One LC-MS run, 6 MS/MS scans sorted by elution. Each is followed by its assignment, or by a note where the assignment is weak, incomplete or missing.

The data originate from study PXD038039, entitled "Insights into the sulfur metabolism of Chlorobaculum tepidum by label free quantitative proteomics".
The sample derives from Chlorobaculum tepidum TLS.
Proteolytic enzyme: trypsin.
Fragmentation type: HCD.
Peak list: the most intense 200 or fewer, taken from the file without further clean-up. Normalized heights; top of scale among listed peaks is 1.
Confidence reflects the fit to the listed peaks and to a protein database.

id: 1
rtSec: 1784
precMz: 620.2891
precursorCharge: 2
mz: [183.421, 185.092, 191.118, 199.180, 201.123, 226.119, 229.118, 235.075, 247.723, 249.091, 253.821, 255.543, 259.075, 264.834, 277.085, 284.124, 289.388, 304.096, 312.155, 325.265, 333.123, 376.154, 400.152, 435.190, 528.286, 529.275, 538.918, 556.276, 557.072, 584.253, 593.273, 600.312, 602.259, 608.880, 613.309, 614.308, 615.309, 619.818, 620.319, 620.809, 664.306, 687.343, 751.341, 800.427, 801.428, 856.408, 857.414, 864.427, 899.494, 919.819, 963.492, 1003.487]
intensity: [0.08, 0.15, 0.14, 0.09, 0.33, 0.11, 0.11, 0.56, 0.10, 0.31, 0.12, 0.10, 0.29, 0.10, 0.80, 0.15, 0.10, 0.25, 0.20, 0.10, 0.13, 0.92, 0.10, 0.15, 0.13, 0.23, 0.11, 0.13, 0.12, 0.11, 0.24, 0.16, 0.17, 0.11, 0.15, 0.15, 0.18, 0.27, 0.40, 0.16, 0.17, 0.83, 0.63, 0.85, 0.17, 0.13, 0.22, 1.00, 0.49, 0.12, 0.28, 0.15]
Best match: M[+15.9949]EVLSAAEAM[+15.9949]R
Confidence: near certain
Assignments: 249.09 a2 | 259.08 b2-H2O | 277.09 b2 | 312.16 b3-CH4SO | 376.15 b3 | 529.28 y5-CH4SO | 593.27 y5 | 600.31 y6-CH4SO | 664.31 y6 | 687.34 y7-CH4SO | 751.34 y7 | 800.43 y8-CH4SO | 801.43 y8-CH4SO 13C | 864.43 y8 | 899.49 y9-CH4SO | 963.49 y9

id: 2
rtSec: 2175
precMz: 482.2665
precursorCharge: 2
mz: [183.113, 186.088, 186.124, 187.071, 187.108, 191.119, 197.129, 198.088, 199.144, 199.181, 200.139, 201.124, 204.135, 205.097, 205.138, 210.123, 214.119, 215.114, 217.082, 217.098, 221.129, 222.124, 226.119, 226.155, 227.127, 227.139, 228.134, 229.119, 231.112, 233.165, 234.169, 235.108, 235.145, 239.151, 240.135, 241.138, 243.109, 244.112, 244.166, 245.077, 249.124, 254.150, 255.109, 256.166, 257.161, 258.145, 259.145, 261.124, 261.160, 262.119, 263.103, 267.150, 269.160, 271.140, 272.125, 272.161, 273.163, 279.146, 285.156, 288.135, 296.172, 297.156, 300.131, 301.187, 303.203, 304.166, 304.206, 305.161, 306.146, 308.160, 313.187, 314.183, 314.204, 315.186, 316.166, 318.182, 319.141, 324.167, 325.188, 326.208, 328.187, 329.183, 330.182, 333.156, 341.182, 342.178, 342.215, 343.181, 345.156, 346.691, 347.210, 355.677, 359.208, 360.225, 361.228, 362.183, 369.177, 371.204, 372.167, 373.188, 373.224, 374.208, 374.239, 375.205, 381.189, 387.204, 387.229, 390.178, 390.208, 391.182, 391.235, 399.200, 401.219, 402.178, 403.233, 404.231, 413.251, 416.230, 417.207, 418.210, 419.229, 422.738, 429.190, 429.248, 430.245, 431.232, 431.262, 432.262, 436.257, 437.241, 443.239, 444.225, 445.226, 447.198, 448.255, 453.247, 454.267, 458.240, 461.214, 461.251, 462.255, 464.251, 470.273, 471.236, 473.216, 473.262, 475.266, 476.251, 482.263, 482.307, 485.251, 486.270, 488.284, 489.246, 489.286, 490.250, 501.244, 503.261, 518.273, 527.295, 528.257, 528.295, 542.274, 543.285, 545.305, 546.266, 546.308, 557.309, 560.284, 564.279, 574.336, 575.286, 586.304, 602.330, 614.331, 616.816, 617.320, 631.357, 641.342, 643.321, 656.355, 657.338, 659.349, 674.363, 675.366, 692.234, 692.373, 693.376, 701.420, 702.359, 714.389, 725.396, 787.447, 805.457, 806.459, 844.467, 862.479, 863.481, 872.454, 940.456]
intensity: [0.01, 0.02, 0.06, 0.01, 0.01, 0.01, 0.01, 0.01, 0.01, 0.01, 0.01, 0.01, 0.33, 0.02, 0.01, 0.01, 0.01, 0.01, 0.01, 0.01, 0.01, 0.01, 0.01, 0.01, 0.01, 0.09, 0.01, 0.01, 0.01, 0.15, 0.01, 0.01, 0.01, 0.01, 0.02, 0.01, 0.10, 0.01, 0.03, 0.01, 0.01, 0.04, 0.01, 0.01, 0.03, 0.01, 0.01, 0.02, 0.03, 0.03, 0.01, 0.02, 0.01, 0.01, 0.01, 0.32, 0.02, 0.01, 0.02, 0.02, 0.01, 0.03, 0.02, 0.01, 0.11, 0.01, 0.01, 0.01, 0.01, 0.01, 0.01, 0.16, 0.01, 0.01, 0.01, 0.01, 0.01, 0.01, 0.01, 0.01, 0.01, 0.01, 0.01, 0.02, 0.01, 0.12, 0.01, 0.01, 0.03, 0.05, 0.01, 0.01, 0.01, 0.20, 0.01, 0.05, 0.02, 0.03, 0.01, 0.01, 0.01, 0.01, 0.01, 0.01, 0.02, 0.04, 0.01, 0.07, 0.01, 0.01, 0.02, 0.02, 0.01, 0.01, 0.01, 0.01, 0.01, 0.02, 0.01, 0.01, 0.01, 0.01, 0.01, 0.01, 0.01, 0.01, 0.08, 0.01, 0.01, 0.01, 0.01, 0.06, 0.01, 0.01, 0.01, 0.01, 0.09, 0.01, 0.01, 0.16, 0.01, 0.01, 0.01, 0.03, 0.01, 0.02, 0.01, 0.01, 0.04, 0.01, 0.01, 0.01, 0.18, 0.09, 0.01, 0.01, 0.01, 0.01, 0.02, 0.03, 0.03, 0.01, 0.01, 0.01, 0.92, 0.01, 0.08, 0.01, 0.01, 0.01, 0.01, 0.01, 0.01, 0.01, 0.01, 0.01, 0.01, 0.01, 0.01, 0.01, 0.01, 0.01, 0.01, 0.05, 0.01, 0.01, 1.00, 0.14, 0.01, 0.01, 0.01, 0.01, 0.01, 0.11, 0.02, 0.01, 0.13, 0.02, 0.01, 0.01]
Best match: TGLFGGAGVGK
Confidence: near certain
Assignments: 186.09 internal-GGA | 186.12 y2-H2O | 187.11 y2-NH3 | 204.14 y2 | 205.10 internal-FG | 205.14 y2 13C | 214.12 internal-GVG | 228.13 internal-AGV | 233.17 internal-LF-CO | 234.17 internal-LF-CO 13C | 243.11 internal-GGAG | 244.11 internal-GGAG 13C | 244.17 a3 | 254.15 b3-H2O | 261.16 internal-LF | 262.12 internal-FGG | 272.16 b3 | 273.16 b3 13C | 285.16 internal-GAGV | 303.20 y3 | 304.21 y3 13C | 318.18 internal-GLF | 333.16 internal-FGGA | 342.22 y4-H2O | 346.69 y8++ | 360.23 y4 | 361.23 y4 13C | 375.21 internal-GLFG | 391.24 a4 | 401.22 b4-H2O | 403.23 y9++ | 419.23 b4 | 431.26 y5 | 432.26 y5 13C | 448.26 a5 | 458.24 b5-H2O | 473.26 precursor-H2O++ | 476.25 b5 | 488.28 y6 | 489.29 y6 13C | 545.31 y7 | 546.31 y7 13C | 586.30 b7-H2O | 643.32 b8-H2O | 692.37 y8 | 693.38 y8 13C | 805.46 y9 | 806.46 y9 13C | 862.48 y10 | 863.48 y10 13C

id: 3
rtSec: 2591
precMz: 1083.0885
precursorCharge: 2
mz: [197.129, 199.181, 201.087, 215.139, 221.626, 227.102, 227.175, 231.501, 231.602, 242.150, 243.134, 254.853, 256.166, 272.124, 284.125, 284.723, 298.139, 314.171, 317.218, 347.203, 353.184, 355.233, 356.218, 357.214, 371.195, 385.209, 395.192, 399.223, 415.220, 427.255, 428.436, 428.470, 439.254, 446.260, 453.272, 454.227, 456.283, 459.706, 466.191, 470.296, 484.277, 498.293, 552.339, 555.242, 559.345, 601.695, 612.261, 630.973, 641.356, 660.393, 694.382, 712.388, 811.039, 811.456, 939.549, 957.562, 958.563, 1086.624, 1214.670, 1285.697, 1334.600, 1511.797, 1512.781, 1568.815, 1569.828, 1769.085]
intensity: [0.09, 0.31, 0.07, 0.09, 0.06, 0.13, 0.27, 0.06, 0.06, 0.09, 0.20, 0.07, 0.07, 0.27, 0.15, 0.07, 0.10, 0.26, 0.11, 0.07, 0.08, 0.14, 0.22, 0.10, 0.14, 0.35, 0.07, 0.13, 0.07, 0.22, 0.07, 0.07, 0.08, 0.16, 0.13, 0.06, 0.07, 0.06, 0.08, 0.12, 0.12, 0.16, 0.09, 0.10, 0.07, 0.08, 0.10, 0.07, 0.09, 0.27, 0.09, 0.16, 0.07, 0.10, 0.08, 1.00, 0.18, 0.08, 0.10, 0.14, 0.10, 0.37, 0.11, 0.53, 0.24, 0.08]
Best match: LLEAAVGPEAEQPSITIEAVK
Confidence: near certain
Assignments: 197.13 internal-IT-H2O | 199.18 a2 | 201.09 internal-EA | 215.14 internal-IT | 227.10 internal-PE | 227.18 b2 | 242.15 internal-AAV | 243.13 internal-LE | 272.12 internal-EAA | 284.13 internal-GPE | 298.14 internal-PEA | 314.17 internal-LEA | 317.22 y3 | 356.22 b3 | 371.20 internal-EAAV | 385.21 internal-LEAA | 399.22 internal-PSIT | 415.22 internal-TIEA | 427.26 b4 | 446.26 y4 | 470.30 a5 | 498.29 b5 | 555.24 internal-PEAEQ | 559.35 y5 | 660.39 y6 | 939.55 y9-H2O | 957.56 y9 | 958.56 y9 13C | 1214.67 y11 | 1285.70 y12 | 1511.80 y14 | 1568.82 y15 | 1569.83 y15 13C

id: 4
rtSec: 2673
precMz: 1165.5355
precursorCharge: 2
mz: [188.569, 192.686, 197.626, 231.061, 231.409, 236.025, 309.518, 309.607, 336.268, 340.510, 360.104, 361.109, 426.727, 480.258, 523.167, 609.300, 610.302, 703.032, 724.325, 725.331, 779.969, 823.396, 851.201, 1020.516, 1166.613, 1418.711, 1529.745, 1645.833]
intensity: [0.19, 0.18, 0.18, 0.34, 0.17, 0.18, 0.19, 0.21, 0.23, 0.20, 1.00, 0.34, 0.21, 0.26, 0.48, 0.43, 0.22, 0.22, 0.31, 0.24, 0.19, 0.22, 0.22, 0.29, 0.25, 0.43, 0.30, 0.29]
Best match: DDEYVVQNGQVM[+15.9949]IVDEFTGR
Confidence: very likely
Assignments: 231.06 b2 | 360.10 b3 | 361.11 b3 13C | 480.26 y4 | 523.17 b4 | 609.30 y5 | 610.30 y5 13C | 724.33 y6 | 725.33 y6 13C | 823.40 y7

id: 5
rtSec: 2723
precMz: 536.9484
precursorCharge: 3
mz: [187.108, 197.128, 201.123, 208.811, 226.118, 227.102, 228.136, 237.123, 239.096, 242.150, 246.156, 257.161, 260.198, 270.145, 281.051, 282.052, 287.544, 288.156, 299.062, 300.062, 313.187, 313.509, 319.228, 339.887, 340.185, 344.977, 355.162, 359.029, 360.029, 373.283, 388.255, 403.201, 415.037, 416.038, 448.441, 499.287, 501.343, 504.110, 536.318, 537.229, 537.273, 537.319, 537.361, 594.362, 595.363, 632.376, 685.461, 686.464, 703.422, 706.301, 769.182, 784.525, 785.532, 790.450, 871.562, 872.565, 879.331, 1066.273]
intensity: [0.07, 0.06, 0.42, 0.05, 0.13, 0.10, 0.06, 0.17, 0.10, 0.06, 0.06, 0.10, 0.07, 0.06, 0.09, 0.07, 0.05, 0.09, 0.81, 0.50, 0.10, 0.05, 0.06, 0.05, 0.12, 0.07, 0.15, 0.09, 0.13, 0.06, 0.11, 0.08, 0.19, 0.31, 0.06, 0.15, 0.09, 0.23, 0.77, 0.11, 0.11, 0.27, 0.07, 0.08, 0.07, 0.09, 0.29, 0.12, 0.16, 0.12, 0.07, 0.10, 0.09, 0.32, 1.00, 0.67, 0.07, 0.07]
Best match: TYSPQEISAMILQK
Confidence: very likely
Assignments: 237.12 a2 | 257.16 y2-H2O | 388.26 y3 | 501.34 y4 | 632.38 y5 | 703.42 y6 | 706.30 b6 | 790.45 y7

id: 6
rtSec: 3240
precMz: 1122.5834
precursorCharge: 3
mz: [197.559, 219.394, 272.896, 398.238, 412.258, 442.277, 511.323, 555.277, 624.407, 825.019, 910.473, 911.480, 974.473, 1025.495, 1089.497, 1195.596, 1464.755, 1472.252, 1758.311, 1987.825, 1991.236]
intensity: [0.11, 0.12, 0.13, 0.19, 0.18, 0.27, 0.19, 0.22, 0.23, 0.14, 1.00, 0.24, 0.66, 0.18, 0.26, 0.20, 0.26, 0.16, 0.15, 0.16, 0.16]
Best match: VALAGVLAM[+15.9949]EPSVLLLDEPTAGLDPQGADAIM[+15.9949]R
Confidence: toss-up
Assignments: 412.26 b5 | 442.28 y4-CH4SO | 511.32 b6 | 555.28 internal-PTAGLD | 624.41 b7 | 910.47 y9-CH4SO | 911.48 y9-CH4SO 13C | 974.47 y9 | 1025.50 y10-CH4SO | 1089.50 y10